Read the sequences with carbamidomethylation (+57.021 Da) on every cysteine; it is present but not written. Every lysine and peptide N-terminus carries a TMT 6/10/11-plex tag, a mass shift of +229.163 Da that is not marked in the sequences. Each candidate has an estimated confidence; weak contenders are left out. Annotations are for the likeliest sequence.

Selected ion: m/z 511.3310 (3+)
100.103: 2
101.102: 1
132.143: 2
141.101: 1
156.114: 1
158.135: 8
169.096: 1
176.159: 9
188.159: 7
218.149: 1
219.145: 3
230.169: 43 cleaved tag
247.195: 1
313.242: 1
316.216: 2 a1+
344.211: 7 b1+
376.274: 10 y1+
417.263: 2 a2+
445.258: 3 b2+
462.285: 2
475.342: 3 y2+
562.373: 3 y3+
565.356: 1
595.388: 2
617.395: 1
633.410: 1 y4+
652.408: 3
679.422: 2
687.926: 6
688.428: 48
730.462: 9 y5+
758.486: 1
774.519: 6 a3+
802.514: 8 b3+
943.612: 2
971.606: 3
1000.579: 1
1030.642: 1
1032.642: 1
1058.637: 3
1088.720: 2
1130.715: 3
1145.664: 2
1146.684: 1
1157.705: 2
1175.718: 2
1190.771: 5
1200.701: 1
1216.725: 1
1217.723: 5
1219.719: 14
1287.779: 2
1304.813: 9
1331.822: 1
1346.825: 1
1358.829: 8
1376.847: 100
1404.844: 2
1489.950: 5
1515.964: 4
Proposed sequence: NTKPASVK (prob. 90%)
Monoisotopic mass: 1530.9702 Da; Mass error: +0.6 ppm; Matched intensity: 25%; Bonds covered: 7 of 7; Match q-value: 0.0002; Protein's organism: Nematostella vectensis; Precursor neutral mass: 1530.971 Da

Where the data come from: The sample derives from Nematostella vectensis. Protease for the digest: trypsin. What were the spectra measured on? Q Exactive.